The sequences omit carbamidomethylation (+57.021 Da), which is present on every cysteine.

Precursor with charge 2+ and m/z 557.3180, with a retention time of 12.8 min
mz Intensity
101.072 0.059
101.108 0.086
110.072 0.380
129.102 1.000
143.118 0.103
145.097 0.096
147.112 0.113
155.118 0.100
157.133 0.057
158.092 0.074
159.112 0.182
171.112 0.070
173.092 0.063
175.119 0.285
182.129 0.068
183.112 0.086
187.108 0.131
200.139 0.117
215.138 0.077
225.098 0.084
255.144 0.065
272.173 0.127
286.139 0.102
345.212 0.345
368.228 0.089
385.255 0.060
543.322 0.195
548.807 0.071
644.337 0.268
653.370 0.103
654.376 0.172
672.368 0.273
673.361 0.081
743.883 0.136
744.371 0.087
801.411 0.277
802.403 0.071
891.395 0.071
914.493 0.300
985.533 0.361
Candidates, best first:
* KALEEGTPLR (0.98)
Mods: none
Elemental formula: C48H84N14O16
Calculated mass: 1112.6190 Da
Precursor error: +2.2 ppm
Explained intensity: 36%
Bonds covered: 7 of 9
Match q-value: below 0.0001
Species: Chlamydomonas reinhardtii
Measured neutral mass: 1112.621 Da
Fragment matches:
985.533: y9
914.493: y8
175.119: y1
801.411: y7
672.368: y6
543.322: y5
200.139: b2
368.228: y3-NH3
101.108: a1
183.112: b2-NH3
158.092: y1-NH3
548.807: precursor-NH3(2+)
182.129: b2-H2O
385.255: y3

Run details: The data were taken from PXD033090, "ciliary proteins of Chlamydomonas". Organism: Chlamydomonas reinhardtii. Sample conditions: strain: 21gr (CC-1690, mt+); genotype: wild type; material: cilia. Digest: trypsin. Tandem mass spectra were obtained on Q Exactive HF by means of HCD fragmentation.